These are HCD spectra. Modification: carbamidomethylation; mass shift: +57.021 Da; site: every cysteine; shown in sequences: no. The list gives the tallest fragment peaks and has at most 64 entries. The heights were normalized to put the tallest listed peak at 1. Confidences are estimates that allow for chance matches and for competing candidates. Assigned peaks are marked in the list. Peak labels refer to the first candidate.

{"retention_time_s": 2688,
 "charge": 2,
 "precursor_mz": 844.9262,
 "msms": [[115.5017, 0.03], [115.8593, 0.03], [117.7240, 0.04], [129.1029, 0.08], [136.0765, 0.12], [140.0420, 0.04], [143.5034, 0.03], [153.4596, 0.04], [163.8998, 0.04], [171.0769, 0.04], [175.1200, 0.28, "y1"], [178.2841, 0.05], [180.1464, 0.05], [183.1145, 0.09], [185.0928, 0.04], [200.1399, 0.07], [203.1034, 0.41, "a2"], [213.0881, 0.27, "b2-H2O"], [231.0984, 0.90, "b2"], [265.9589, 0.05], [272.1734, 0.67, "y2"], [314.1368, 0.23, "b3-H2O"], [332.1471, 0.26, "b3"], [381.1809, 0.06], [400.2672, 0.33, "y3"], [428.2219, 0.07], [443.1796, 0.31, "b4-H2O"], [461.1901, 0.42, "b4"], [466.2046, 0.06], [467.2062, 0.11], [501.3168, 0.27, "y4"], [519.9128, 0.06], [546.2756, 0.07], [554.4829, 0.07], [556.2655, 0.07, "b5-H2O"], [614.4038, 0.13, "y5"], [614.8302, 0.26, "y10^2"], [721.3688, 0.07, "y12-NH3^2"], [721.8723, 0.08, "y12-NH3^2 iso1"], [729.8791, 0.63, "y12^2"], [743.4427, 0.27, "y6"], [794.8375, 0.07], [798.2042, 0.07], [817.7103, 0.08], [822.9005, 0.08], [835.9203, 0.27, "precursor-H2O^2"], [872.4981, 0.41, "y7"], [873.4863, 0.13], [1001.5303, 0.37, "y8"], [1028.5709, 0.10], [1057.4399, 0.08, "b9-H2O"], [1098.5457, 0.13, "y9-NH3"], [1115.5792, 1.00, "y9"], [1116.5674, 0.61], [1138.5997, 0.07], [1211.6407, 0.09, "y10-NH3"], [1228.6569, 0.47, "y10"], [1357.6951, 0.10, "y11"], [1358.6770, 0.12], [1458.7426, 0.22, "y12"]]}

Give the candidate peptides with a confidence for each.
{"TETEINEEELTKPR": "near certain, 99%"}

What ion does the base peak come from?
At m/z 1115.5792 the ion is y9, which denotes the last 9 residues (NEEELTKPR), charge 1+.